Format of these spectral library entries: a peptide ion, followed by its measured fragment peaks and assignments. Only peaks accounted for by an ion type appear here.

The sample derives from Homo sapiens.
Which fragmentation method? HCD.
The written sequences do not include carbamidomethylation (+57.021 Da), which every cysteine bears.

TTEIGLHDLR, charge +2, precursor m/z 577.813
110.072	10	imm. H
175.121	22	y1
185.092	46	b2-H2O
203.103	16	b2
213.086	9	internal TE-H2O
231.098	5	internal TE
253.093	9	internal HD
271.176	6	y2-NH3
288.203	100	y2
314.135	26	b3-H2O
332.146	9	b3
403.230	8	y3
423.199	6	internal GLHD
540.291	17	y4
653.379	8	y5
710.395	59	y6
823.479	24	y7
952.524	15	y8
Probability: 0.99

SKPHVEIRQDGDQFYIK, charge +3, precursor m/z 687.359
110.072	7	imm. H
120.081	9	imm. F
129.103	100	y1-H2O
130.087	11	y1-NH3
136.076	19	imm. Y
147.113	20	y1
198.124	8	b2-H2O
199.108	3	b2-NH3
207.125	6	internal PH-CO
216.135	23	b2
235.119	42	internal PH
260.198	14	y2
334.188	5	internal PHV
423.261	8	y3
463.230	5	internal PHVE
570.329	3	y4
583.299	30	y14+++
615.649	93	y15+++
681.843	5	b12++
691.859	12	y11++
698.386	11	y5
745.870	13	b13++
756.380	14	y12++
805.913	40	y13++
819.406	13	b14++
870.437	9	y7
874.443	17	y14++
874.945	20	y14++ M+1
900.941	10	b15++
914.460	6	y15-NH3++
922.970	91	y15++
957.480	4	b16++
Probability: 0.99

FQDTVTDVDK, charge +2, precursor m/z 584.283
120.082	100	imm. F
129.103	8	y1-H2O
130.087	3	y1-NH3
147.114	7	y1
173.130	1	internal TV-CO
183.113	1	internal TV-H2O
199.073	1	internal DT-H2O
201.125	2	internal TV
217.084	4	internal DT
244.094	5	internal QD
244.131	1	y2-H2O
259.110	15	b2-NH3
262.142	13	y2
276.136	16	b2
298.142	9	internal DTV-H2O
316.152	5	internal DTV
343.198	1	y3-H2O
361.211	14	y3
374.138	4	b3-NH3
391.164	5	b3
417.201	3	internal DTVT
431.178	5	internal TDVD
476.239	8	y4
577.286	16	y5
676.355	8	y6
759.399	1	y7-H2O
777.399	11	y7
874.421	4	y8-H2O
875.408	1	y8-NH3
892.432	28	y8
1003.464	8	y9-NH3
Probability: 0.99

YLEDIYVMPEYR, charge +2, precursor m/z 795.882
136.076	43	imm. Y
175.119	11	y1
215.139	2	internal LE-CO
227.103	3	internal PE
243.135	3	internal LE
245.078	8	internal ED
249.161	63	a2
263.140	2	internal YV
277.155	38	b2
338.183	30	y2
358.163	18	internal LED
392.183	7	internal DIY
406.199	8	b3
503.213	5	b4-H2O
521.226	31	b4
547.251	13	y4-NH3
564.278	46	y4
606.313	12	a5
634.310	3	b5
678.298	2	y5-NH3
695.319	45	y5
957.452	100	y7
1070.528	20	y8
1185.565	24	y9
1314.607	29	y10
Probability: 0.99